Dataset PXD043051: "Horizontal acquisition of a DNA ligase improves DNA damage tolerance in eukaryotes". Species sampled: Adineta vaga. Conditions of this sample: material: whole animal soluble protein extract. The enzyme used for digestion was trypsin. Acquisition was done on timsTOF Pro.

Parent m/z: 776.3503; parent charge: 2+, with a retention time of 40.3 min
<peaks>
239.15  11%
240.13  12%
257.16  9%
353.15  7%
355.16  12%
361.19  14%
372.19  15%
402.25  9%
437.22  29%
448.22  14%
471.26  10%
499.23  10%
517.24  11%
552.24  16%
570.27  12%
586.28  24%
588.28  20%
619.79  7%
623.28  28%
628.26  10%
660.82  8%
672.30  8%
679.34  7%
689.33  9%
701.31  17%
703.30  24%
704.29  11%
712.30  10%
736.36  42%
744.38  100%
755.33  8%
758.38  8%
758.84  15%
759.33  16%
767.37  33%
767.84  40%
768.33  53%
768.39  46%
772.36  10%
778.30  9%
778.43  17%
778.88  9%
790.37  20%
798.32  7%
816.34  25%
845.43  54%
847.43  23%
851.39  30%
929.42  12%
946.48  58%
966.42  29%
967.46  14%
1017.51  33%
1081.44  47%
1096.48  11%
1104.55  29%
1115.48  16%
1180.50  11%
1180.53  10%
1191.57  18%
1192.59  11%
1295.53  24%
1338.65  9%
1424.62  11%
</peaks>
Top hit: KQDVDDDLADFDR (very high)
Calculated mass: 1550.6849 Da; Precursor error: +0.8 ppm; Matched intensity: 43%; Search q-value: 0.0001; Precursor neutral mass: 1550.686 Da; Residues the ladder does not order: F11-R13
Assignments:
y3	437.22
y4	552.24
y5	623.28
y6	736.36
y7	851.39
y8	966.42
y9	1081.44
y10	1180.50
y11	1295.53
y12 2+	712.30
b2	257.16
b3	372.19
b4	471.26
b5	586.28
b6	701.31
b7	816.34
b8	929.42
b10	1115.48
y12-H2O 2+	703.30
b2-H2O	239.15
b2-NH3	240.13
b3-NH3	355.16
b7-H2O	798.32
prec-NH3 2+	767.84
prec-NH3 2+ 13C	768.33
Probable co-eluting peptide: VNFSSATTPNMVQR/2 at m/z 776.38, with b3 361.19, y3 402.25, b4 448.22, y6 744.38, y7 845.43, y8 946.48, y9 1017.51, y10 1104.55, y12 1338.65